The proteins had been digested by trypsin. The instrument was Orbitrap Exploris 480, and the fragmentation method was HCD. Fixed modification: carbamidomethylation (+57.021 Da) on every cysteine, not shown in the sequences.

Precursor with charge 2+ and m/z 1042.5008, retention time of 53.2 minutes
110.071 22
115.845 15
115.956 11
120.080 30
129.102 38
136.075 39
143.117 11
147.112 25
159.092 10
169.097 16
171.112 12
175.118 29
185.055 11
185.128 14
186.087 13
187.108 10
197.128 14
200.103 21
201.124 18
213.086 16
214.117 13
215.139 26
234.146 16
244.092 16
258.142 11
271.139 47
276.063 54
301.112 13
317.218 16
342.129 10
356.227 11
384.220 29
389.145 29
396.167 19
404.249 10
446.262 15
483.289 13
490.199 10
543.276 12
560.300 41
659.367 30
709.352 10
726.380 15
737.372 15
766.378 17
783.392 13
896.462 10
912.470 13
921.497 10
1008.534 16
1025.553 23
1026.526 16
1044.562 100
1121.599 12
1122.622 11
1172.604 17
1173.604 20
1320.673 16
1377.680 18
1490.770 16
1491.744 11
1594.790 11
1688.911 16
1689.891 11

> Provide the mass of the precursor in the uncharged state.
It is 2082.987 Da, since (m/z − 1.00728) × 2 gives that value.

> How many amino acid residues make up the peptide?
It contains 19 residues.

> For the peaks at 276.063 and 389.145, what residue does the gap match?
Taking the difference yields 113.082, in agreement with leucine or isoleucine (L/I), residue mass 113.084.

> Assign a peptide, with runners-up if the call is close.
CDITSEQELSALADFAVSK (99%)

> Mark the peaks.
b2: 276.063
y1-H2O: 129.102
imm(F): 120.080
b3: 389.145
y1: 147.112
y2: 234.146
y10: 1008.534
y7: 737.372
y11: 1121.599
int AVS: 258.142
y15: 1594.790
y4: 404.249
b4: 490.199
y9: 921.497
y17-NH3^2: 896.462

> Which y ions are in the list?
y1, y2, y4, y7, y9, y10, y11 and y15.

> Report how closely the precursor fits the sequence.
m/z calculated: 1042.4963. Resulting error: +4.4 ppm.

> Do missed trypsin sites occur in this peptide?
None were missed.